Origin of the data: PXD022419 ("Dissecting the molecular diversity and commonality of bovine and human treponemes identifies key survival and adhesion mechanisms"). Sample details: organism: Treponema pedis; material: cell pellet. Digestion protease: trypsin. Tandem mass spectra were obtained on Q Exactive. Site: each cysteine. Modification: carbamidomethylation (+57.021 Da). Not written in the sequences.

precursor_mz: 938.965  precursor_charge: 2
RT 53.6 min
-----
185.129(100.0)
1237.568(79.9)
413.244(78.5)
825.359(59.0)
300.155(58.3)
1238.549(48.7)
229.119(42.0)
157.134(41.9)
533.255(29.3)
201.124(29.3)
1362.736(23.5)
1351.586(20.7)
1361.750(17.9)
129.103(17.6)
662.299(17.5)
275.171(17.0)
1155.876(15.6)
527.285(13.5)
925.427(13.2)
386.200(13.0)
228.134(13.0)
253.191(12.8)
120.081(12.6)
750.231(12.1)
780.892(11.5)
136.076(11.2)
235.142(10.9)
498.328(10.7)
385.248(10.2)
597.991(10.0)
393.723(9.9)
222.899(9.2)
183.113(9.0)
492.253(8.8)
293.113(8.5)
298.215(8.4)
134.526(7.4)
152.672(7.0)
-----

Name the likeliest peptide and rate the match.
IALDINPSEVYEEEQK [firm, 99%]

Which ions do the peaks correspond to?
- y1-H2O, 129.103
- imm. Y, 136.076
- a2, 157.134
- b2, 185.129
- internal LD-CO, 201.124
- internal IN, 228.134
- internal LD, 229.119
- y2, 275.171
- internal YE, 293.113
- b3, 298.215
- internal ALD, 300.155
- y3-H2O, 386.200
- b4, 413.244
- y4, 533.255
- y5, 662.299
- y6, 825.359
- y10, 1237.568
- y11, 1351.586

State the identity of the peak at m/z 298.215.
The peak at m/z 298.215 is b3: the first 3 residues (IAL), charge 1+.